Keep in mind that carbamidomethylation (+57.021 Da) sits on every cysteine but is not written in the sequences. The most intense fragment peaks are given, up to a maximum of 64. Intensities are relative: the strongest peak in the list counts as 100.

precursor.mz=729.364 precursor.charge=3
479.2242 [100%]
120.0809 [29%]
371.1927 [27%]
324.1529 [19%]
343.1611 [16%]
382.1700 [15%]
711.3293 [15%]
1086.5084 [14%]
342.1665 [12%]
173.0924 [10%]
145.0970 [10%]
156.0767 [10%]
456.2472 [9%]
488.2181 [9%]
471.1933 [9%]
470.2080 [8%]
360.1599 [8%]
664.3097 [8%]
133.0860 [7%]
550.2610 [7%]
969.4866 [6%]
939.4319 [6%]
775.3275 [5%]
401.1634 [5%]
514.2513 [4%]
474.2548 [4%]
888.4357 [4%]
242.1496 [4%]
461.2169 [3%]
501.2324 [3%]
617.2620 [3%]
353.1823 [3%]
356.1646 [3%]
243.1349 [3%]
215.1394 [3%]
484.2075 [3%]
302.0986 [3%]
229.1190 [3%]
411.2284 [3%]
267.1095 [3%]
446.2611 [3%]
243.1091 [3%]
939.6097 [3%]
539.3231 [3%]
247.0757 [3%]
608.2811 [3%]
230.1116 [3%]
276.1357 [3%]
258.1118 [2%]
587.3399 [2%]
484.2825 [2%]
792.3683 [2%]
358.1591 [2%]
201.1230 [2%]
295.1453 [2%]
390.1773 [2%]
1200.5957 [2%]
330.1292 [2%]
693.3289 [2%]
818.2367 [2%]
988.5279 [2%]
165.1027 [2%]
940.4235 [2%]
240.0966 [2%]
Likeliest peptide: TASTIIADDVIFFQNAPPEH (confidence 0.99)
Modified residues: none
Molecular formula: C99H148N24O32
Calculated mass: 2185.0691 Da
Share of listed intensity explained: 65%
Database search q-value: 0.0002
Protein match: Single-stranded DNA-binding protein, mitochondrial (LOC113508427, A0A7E5X262)
Peaks accounted for: 156.0767 is y1, 382.1700 is y3, 479.2242 is y4, 550.2610 is y5, 664.3097 is y6, 792.3683 is y7, 939.4319 is y8, 1086.5084 is y9, 173.0924 is b2, 474.2548 is b5, 587.3399 is b6, 888.4357 is b9, 267.1095 is y2-H2O, 461.2169 is y4-H2O, 775.3275 is y7-NH3, 343.1611 is b4-H2O, 456.2472 is b5-H2O, 969.4866 is b10-H2O, 145.0970 is a2, 446.2611 is a5, 215.1394 is internal-TI, 243.1091 is internal-QN, 276.1357 is internal-FQ, 295.1453 is internal-FF, 302.0986 is internal-ADD, 324.1529 is internal-PPE, 330.1292 is internal-DDV, 390.1773 is internal-FQN, 401.1634 is internal-ADDV, 120.0809 is imm(F)

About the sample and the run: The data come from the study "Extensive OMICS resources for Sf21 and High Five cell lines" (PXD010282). Species in the dataset: Spodoptera frugiperda and Trichoplusia ni. Sample conditions: strain: High Five; material: cells; extract: tryptic peptides, high pH reversed-phase prefractionated; method: MaxQuant Andromeda peak list, HCD FTMS. The digestion used trypsin. These are deconvoluted peaks, so an ion of higher charge, the precursor included, can appear at its 1+ m/z.